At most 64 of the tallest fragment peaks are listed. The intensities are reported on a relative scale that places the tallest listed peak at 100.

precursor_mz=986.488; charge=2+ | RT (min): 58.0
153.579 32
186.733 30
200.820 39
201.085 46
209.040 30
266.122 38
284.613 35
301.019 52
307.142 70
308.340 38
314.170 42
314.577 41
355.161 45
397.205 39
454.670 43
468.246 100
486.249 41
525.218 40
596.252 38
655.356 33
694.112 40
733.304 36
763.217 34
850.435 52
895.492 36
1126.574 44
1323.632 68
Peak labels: 307.142 y2 | 525.218 y4 | 596.252 y5 | 733.304 y6 | 201.085 b2 | 314.170 b3 | 486.249 b5 | 850.435 b8 | 1126.574 b10 | 397.205 b4-H2O | 468.246 b5-H2O | 266.122 internal-HQ
Best hit: AELTAVHQYLLHAAM[+15.9949]C[+57.0215]K (99%)
Mods: oxidation on M15 and carbamidomethylation on C16
Elemental formula: C86H138N24O25S2
Share of listed intensity explained: 50%
Precursor neutral mass: 1970.961 Da
Order not shown by the fragments: A1-E2, T4-A5, V6-Q8, Y9-L10, A14-M15, C16-K17

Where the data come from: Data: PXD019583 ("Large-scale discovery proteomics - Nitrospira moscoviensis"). Species: Nitrospira moscoviensis. Soluble proteins: bead/sonication lysis, TCA precipitation, urea, DTT/IAM, trypsin, high pH RP fractionation (8 fractions). Membranes: French press, ultracentrifugation, DDM solubilisation, LysC/trypsin/chymotrypsin digests, Oasis HLB. Nano-LC DDA on Q Exactive Plus, duplicate injections. Sample details: run type: fraction series; strain: M-1; genome: NZ_CP011801.1; material: cells; medium: NOB mineral salts medium with nitrite; setting: membrane bioreactor, steady state; extract: soluble protein fraction, high pH reversed-phase fractionated; fraction: high pH fraction 6. The protein sample was treated with trypsin for digestion.